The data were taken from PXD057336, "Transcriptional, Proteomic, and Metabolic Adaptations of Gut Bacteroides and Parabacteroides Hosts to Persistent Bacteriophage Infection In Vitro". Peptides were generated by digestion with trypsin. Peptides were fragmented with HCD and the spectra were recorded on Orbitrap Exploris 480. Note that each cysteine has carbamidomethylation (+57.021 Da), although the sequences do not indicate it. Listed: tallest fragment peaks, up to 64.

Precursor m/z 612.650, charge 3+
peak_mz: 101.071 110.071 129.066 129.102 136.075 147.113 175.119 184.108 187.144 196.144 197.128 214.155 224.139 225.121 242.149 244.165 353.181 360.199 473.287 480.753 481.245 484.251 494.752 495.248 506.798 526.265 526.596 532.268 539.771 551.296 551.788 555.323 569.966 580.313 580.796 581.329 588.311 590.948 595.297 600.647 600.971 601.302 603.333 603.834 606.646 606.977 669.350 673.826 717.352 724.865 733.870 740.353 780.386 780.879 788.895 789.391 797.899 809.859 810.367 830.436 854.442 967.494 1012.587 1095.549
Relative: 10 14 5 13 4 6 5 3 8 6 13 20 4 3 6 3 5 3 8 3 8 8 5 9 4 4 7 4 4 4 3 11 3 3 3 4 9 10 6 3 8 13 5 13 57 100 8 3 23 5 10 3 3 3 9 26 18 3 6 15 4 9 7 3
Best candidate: QIQENKQHLEDINAR (confidence 0.99)
Formula: C76H126N26O27
Monoisotopic mass: 1834.9286 Da
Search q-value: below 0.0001
Neutral mass: 1834.928 Da
Order not fixed by the main ion series: N5-K6, N13-A14
Peak labels: parent-NH3^3+ = 606.977, parent-H2O^3+ = 606.646, y13-NH3^2+ = 789.391, y6 = 717.352, a2 = 214.155, y13^2+ = 797.899, y7 = 830.436, immonium H = 110.071, a1 = 101.071, y12^2+ = 733.870, y8 = 967.494, y13-H2O^2+ = 788.895, y5 = 588.311, b8-NH3^2+ = 495.248, y11^2+ = 669.350, y4 = 473.287, y8^2+ = 484.251, b4-H2O = 481.245, b2 = 242.149, y12-H2O^2+ = 724.865, b3-NH3 = 353.181, y1 = 175.119, b8-H2O^2+ = 494.752, b2-H2O = 224.139, y9-NH3^2+ = 539.771, y14^2+ = 854.442, b9-H2O^2+ = 551.296, y13^3+ = 532.268, b11-NH3^2+ = 673.826, y9 = 1095.549, b9-NH3^2+ = 551.788, y14^3+ = 569.966, b2-NH3 = 225.121, y3 = 360.199